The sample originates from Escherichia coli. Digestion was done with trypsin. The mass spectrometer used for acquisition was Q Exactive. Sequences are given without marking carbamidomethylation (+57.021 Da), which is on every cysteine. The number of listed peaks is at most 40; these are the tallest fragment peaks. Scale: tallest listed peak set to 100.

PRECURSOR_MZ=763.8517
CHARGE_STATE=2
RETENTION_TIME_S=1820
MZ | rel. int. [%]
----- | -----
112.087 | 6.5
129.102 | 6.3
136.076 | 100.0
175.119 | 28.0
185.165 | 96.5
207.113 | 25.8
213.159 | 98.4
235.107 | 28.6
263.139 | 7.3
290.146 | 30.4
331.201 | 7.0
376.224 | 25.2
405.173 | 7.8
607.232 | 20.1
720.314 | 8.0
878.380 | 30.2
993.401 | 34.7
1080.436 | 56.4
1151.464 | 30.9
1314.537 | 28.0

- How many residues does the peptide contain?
  It contains 14 residues.

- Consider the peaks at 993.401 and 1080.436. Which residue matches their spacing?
  The step is 87.035; serine (S) has residue mass 87.032 and matches it.

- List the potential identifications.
    IVYASN[+0.9840]GTLSDN[+0.9840]DR - confident

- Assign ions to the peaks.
  136.076 is Y immonium | 213.159 is b(2) | 185.165 is a(2) | 1080.436 is y(10) | 993.401 is y(9) | 1151.464 is y(11) | 290.146 is y(2) | 878.380 is y(8) | 235.107 is int. YA | 175.119 is y(1) | 1314.537 is y(12) | 207.113 is int. YA-CO | 376.224 is b(3) | 607.232 is y(5) | 720.314 is y(6) | 405.173 is y(3) | 263.139 is int. VY | 112.087 is R-NH3 immonium

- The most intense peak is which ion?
  Ion Y immonium is the peak at m/z 136.076: the immonium ion of tyrosine.

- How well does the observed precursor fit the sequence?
  We calculate m/z 763.8521, so the error is -0.5 ppm.

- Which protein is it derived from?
  Flagellar biosynthesis hook-filament junction protein (flgL, A0A9Q6Z8C9), residues 94 to 107.